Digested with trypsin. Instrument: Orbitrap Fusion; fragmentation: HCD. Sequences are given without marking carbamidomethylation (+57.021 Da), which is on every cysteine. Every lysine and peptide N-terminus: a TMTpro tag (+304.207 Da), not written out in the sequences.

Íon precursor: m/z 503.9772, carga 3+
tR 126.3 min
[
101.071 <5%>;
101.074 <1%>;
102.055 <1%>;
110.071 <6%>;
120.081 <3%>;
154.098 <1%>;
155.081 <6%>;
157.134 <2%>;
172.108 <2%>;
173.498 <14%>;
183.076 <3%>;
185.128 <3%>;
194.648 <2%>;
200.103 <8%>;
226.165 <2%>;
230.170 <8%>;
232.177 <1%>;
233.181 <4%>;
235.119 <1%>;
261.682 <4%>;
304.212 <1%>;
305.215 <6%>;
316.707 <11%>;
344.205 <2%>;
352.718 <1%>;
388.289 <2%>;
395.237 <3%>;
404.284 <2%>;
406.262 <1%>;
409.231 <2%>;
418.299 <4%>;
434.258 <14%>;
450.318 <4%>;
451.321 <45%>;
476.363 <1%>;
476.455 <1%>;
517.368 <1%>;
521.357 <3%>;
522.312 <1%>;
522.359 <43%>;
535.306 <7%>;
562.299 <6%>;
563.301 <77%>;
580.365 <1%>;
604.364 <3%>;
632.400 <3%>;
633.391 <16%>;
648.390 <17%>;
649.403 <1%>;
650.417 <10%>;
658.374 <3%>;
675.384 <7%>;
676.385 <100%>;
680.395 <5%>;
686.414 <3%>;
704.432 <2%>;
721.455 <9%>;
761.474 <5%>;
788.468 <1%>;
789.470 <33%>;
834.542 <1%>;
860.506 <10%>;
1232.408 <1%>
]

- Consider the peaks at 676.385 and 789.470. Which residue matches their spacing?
  The gap amounts to 113.085; the matching residue is leucine or isoleucine (L/I) at residue mass 113.084.

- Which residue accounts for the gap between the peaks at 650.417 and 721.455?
  They sit 71.038 apart, and that matches alanine (A) (residue mass 71.037).

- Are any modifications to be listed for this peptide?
  Negative.

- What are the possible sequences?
  EEILAQAK
How sure: near certain, 99%

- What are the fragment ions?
  immonium Q = 101.07, immonium E = 102.06, LA-CO internal = 157.13, AQ-CO internal = 172.11, LA internal = 185.13, AQ internal = 200.10, y_1++ = 226.17, y_2++ = 261.68, tag ion = 305.22, y_4-NH3++ = 352.72, a_1+ = 406.26, b_1+ = 434.26, y_1+ = 451.32, y_2+ = 522.36, a_2+ = 535.31, b_2+ = 563.30, y_3-NH3+ = 633.39, a_3+ = 648.39, y_3+ = 650.42, b_3-H2O+ = 658.37, b_3+ = 676.39, y_4-NH3+ = 704.43, y_4+ = 721.46, a_4+ = 761.47, b_4+ = 789.47, y_5+ = 834.54, b_5+ = 860.51